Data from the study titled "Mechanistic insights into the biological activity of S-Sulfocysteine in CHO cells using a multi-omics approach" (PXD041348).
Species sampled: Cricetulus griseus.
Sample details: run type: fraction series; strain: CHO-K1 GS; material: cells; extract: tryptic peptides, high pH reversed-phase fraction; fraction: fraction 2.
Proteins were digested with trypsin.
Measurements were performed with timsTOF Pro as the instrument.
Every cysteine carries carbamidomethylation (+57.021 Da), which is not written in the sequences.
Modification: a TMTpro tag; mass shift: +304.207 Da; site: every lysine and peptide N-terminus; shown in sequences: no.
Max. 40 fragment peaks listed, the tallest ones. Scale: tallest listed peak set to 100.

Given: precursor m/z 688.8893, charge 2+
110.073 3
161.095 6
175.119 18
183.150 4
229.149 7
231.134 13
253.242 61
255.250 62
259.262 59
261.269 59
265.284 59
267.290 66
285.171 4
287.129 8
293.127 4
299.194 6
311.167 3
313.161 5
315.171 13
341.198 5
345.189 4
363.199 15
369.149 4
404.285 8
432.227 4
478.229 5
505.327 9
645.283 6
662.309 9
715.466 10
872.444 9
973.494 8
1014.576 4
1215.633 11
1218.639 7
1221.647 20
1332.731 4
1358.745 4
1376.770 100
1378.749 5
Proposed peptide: VTPIPSDSTR, 90%
Modified residues: only the fixed ones; Monoisotopic mass: 1375.7632 Da; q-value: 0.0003; Neutral mass: 1375.764 Da; Termini: one end was not made by the enzyme; Residues the ladder does not order: P3-I4, P5-S6, S8-T9
Fragment assignments: y1 = 175.12; y3 = 363.20; y4 = 478.23; y6 = 662.31; y8 = 872.44; y9 = 973.49; b1 = 404.29; b2 = 505.33; b4 = 715.47; b7 = 1014.58; y3-H2O = 345.19; y6-NH3 = 645.28; precursor = 1376.77